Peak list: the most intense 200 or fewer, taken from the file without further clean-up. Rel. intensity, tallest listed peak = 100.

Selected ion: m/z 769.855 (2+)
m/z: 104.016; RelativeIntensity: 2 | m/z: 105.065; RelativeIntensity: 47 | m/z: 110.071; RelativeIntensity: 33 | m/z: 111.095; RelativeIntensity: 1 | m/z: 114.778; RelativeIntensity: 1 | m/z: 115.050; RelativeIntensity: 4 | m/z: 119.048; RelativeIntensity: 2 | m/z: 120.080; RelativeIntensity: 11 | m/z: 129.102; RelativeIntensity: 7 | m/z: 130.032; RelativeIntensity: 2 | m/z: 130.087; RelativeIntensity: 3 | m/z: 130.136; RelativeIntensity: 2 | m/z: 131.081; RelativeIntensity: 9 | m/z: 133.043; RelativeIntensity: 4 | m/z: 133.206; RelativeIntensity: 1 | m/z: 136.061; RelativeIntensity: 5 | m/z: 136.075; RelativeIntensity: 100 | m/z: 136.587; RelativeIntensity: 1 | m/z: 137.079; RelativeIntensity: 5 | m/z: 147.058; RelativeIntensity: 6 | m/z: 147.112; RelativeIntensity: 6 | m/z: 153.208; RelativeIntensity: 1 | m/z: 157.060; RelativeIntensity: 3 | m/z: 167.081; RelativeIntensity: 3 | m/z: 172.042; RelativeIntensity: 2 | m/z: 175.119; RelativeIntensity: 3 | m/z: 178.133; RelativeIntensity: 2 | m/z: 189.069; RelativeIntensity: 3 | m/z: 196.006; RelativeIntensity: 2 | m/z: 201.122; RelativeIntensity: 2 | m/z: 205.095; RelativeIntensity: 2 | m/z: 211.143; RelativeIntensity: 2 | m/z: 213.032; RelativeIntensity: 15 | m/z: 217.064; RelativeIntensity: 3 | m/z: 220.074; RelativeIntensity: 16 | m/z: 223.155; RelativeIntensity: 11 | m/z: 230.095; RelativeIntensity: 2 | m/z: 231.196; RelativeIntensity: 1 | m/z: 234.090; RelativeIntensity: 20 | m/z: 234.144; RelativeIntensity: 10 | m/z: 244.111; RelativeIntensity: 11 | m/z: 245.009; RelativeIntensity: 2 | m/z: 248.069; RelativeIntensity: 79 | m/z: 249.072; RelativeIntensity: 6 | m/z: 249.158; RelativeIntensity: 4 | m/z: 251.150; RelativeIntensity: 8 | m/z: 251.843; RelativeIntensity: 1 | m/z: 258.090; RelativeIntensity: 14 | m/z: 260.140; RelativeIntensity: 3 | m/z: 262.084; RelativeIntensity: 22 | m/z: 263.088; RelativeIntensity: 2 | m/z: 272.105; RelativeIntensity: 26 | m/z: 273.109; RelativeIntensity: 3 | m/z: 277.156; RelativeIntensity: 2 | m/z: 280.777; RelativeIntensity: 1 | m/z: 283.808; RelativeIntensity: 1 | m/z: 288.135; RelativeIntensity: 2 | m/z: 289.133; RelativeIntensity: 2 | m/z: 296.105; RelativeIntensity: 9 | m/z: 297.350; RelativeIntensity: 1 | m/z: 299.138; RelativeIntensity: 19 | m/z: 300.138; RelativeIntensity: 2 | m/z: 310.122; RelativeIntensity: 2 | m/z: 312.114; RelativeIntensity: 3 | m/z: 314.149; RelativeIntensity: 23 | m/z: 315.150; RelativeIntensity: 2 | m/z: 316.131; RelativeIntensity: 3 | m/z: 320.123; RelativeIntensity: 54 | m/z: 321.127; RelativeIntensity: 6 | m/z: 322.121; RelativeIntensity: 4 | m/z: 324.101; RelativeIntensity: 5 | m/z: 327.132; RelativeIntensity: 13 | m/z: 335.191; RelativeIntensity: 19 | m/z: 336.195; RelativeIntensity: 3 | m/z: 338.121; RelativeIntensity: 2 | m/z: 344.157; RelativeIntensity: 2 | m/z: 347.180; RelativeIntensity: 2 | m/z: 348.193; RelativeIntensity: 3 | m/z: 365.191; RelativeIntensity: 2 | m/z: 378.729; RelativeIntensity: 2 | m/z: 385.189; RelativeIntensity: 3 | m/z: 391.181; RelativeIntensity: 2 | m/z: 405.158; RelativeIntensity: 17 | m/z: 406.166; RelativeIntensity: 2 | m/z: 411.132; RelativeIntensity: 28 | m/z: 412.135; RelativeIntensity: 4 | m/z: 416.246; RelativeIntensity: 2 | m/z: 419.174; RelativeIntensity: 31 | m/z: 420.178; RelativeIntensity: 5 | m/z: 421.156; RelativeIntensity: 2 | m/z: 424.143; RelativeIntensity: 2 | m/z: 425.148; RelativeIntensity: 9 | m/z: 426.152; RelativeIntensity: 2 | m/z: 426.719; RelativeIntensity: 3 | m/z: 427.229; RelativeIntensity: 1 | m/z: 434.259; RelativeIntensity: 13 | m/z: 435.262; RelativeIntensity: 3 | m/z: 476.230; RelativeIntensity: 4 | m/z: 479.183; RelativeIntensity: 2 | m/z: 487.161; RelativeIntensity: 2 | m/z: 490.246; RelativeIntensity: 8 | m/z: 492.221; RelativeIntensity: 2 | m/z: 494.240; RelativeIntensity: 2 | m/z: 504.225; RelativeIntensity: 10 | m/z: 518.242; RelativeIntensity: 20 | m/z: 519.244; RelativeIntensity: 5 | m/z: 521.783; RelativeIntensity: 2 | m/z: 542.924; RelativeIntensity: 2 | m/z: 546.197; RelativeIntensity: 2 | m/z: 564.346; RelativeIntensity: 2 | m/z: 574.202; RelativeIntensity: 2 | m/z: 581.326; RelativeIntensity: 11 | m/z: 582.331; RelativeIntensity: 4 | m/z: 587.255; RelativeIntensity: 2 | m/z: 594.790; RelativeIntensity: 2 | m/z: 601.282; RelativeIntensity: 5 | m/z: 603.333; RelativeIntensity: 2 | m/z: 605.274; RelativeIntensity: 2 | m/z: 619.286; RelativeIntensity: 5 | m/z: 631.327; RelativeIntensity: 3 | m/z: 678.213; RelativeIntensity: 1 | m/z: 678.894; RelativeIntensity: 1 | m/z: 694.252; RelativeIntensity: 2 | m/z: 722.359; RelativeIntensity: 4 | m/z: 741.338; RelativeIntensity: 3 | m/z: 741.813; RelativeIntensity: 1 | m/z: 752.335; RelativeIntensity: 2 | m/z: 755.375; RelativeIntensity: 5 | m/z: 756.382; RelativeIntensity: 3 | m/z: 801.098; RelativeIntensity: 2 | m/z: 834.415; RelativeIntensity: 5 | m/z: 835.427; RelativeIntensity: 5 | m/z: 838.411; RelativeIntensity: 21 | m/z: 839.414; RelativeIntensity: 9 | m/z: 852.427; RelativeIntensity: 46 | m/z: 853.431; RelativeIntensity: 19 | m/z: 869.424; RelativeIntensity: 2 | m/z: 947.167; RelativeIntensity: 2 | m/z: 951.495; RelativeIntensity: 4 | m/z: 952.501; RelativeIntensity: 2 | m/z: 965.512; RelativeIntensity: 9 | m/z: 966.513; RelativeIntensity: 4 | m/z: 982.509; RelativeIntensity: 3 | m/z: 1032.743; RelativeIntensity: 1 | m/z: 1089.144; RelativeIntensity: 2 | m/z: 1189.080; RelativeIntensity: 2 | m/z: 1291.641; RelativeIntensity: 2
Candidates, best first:
  SC[Carbamidomethyl]YYLPC[Propionamide]FVTSK (90%)
PTMs: carbamidomethylation on C2 and propionamide on C7 | Intensity explained: 45% | Cleavages seen: 10 of 11 | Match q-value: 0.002 | Protein's organism: Homo sapiens | Precursor neutral mass: 1537.695 Da | Residues the ladder does not order: S1-C2
Ions assigned:
- 147.112: y(1)
- 234.144: y(2)
- 335.191: y(3)
- 434.259: y(4)
- 581.326: y(5)
- 755.375: y(6)
- 852.427: y(7)
- 426.719: y(7)^2
- 965.512: y(8)
- 1291.641: y(10)
- 248.069: b(2)
- 411.132: b(3)
- 129.102: y(1)-H2O
- 130.087: y(1)-NH3
- 416.246: y(4)-H2O
- 834.415: y(7)-H2O
- 220.074: a(2)
- 348.193: FVT internal
- 385.189: LPC[Propionamide] internal
- 419.174: PC[Propionamide]F internal
- 487.161: C[Carbamidomethyl]YY internal
- 518.242: PC[Propionamide]FV internal
- 619.286: PC[Propionamide]FVT internal
- 120.080: imm. F
- 133.043: imm. C(cam)
- 136.075: imm. Y
- 137.079: imm. Y 13C
- 249.072: b(2) 13C
- 336.195: y(3) 13C
- 412.135: b(3) 13C
- 420.178: PC[Propionamide]F internal 13C
- 435.262: y(4) 13C
- 519.244: PC[Propionamide]FV internal 13C
- 582.331: y(5) 13C
- 756.382: y(6) 13C
- 853.431: y(7) 13C
- 966.513: y(8) 13C

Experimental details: Taxon: Homo sapiens. The protease here was trypsin. MS instrument: LTQ Orbitrap Velos | fragmentation: HCD.